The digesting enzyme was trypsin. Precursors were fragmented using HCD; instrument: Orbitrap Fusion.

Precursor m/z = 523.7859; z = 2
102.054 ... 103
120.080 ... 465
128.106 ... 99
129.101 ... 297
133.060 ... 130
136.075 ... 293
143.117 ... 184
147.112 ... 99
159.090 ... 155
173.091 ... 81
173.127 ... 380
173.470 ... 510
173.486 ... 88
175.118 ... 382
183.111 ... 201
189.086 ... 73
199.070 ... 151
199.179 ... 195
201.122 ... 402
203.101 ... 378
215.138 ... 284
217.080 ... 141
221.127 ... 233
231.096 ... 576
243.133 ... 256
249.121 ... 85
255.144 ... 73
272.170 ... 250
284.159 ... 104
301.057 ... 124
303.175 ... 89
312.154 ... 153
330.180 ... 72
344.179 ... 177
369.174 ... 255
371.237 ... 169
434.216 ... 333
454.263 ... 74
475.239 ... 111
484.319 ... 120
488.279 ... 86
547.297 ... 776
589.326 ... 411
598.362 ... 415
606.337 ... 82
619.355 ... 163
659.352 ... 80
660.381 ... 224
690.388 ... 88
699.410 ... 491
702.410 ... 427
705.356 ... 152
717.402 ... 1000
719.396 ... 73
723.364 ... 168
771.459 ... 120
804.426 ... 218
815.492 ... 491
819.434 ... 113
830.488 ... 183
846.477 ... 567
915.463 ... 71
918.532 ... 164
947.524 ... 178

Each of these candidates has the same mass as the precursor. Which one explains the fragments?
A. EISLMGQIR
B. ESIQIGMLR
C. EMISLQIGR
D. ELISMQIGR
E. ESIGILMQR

Choice E (ESIGILMQR). Number of matched b and y ions: 4 for A, 4 for B, 1 for C, 3 for D and 8 for E.

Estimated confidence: 99%
Matched peaks:
| m/z | ion |
|---|---|
| 175.118 | y1 |
| 303.175 | y2 |
| 434.216 | y3 |
| 547.297 | y4 |
| 660.381 | y5 |
| 717.402 | y6 |
| 830.488 | y7 |
| 217.080 | b2 |
| 199.070 | b2-H2O |
| 312.154 | b3-H2O |
| 369.174 | b4-H2O |
| 102.054 | a1 |
| 189.086 | a2 |